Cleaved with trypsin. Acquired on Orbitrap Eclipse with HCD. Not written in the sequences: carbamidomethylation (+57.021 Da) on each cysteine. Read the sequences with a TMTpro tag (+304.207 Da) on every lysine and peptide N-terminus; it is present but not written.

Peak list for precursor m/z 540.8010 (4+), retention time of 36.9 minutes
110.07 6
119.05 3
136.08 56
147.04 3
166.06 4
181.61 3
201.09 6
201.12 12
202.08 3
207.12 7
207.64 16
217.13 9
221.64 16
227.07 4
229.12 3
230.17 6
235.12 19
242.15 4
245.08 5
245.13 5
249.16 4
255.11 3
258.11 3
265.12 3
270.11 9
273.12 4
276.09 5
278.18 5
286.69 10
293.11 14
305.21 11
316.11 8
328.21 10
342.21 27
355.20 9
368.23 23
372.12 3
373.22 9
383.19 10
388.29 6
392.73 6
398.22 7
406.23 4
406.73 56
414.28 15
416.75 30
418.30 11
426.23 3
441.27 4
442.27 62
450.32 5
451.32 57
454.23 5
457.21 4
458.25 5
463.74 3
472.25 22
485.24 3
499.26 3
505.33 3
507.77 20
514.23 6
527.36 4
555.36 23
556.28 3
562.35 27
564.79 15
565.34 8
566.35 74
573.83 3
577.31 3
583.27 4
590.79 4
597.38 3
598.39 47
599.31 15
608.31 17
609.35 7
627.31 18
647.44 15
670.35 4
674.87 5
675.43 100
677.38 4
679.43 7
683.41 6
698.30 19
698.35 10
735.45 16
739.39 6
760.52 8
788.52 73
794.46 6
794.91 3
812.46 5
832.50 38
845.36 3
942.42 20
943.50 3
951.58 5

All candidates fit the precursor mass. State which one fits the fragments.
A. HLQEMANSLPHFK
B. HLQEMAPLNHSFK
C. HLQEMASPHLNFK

Final answer: A, HLQEMANSLPHFK. Matched b and y ions per candidate: 23 for A, 17 for B and 17 for C.

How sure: 99%
Labelled peaks: imm(H) (110.07), int SL (201.12), int NS (202.08), int PH-CO (207.12), b1 2+ (221.64), int PH (235.12), int LQ (242.15), int ANS-H2O (255.11), int QE (258.11), int ANS (273.12), b2 2+ (278.18), tag ion (305.21), b3 2+ (342.21), y3 2+ (368.23), b4-NH3 2+ (398.22), b4 2+ (406.73), a1 (414.28), y4 2+ (416.75), b1 (442.27), y1 (451.32), b5-NH3 2+ (463.74), b5 2+ (472.25), b6-NH3 2+ (499.26), b6 2+ (507.77), a2 (527.36), b2 (555.36), b7-NH3 2+ (556.28), b7 2+ (564.79), y7 2+ (573.83), y2 (598.39), b8-H2O 2+ (599.31), b8 2+ (608.31), y8 2+ (609.35), y9 2+ (674.87), b3 (683.41), y3 (735.45), y10 2+ (739.39), y11-NH3 2+ (794.91), b4 (812.46), y4 (832.50), b5 (943.50)